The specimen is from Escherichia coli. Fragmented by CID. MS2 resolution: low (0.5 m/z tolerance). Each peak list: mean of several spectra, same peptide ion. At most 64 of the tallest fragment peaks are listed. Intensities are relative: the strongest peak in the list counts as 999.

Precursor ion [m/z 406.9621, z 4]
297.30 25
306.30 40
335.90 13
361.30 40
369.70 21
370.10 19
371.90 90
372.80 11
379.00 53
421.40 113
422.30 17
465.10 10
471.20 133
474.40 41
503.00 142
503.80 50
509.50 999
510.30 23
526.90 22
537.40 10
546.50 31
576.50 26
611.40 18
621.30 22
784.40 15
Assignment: VDRYSYVMHLVSR
Reliability: 99%
Other possibilities: -
Modified residues: none | Molecular formula: C72H113N21O20S | Share of listed intensity explained: 86% | Protein: Anthranilate synthase component 1 (trpE, P00895) | Position in protein: 390-402 | Protein's organism: Escherichia coli | Stretches of unproven order: R3-Y4, V11-R13
Assigned peaks:
361.30	y3
474.40	y4
611.40	y5
306.30	y5 2+
371.90	y6 2+
421.40	y7 2+
503.00	y8 2+
546.50	y9 2+
471.20	y11 3+
509.50	y12 3+
621.30	b5
784.40	b6
576.50	b9 2+